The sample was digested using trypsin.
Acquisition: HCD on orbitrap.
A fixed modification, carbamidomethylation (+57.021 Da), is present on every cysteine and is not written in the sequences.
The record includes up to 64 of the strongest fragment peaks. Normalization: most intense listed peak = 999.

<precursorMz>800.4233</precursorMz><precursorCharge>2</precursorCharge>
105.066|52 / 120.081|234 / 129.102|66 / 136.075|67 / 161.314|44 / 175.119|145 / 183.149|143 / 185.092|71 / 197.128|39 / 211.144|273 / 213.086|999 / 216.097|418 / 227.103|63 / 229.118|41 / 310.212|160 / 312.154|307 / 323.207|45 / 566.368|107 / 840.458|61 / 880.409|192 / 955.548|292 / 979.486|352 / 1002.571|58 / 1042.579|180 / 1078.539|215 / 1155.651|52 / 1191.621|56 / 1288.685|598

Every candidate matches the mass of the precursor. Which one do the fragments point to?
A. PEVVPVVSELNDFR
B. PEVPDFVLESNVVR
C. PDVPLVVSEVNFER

Answer: C

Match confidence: secure, 99%
Peak labels:
  213.086 b2
  1288.685 y11
  979.486 y8
  312.154 b3
  211.144 internal-PL
  120.081 F immonium
  1078.539 y9
  880.409 y7
  310.212 internal-VPL
  175.119 y1
  183.149 internal-PL-CO
  185.092 a2
  1191.621 y10
  229.118 internal-EV
  197.128 internal-VP